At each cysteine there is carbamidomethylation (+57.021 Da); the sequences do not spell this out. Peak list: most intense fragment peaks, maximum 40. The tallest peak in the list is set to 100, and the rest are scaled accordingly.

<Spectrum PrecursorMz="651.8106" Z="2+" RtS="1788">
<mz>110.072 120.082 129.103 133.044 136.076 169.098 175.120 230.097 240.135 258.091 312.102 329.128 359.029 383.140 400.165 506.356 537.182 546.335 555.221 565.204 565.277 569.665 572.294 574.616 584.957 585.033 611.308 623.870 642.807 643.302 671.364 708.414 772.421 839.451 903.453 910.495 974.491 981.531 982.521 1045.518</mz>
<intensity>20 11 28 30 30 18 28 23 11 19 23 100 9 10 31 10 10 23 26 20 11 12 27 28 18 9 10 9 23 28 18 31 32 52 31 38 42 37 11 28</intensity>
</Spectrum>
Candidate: CPAAMTVM[+15.9949]HLR, probability 99%
Calculated monoisotopic mass: 1301.6043 Da
Intensity explained: 68%
Backbone bonds with an ion: 7 of 10
From protein: Polycomb complex protein BMI-1 (BMI1, P35226)
Measured neutral mass: 1301.607 Da
Residues whose order the peaks leave open: C1-P2, M8-L10
Peak identities:
| m/z | ion |
|---|---|
| 175.120 | y_1 +R |
| 572.294 | y_4 +M[+15.9949]HL |
| 671.364 | y_5 +V |
| 772.421 | y_6 +T |
| 903.453 | y_7 +M |
| 974.491 | y_8 +A |
| 1045.518 | y_9 +A |
| 258.091 | b_2 +CP |
| 329.128 | b_3 +A |
| 400.165 | b_4 +A |
| 708.414 | y_6-CH4SO |
| 839.451 | y_7-CH4SO |
| 910.495 | y_8-CH4SO |
| 981.531 | y_9-CH4SO |
| 133.044 | a_1 |
| 230.097 | a_2 |
| 642.807 | p-H2O^2 |
| 643.302 | p-NH3^2 |
| 169.098 | internal PA |
| 240.135 | internal PAA |
| 110.072 | immonium H |

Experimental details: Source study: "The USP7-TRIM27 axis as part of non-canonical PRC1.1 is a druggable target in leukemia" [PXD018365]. The sample was sourced from Homo sapiens. The sample: strain: K562; genotype: expressing GFP-RING1B; treatment: vehicle (DMSO); extract: GFP-Trap pull-down. Proteins were subjected to digestion with trypsin. Which instrument and fragmentation? Q Exactive and HCD.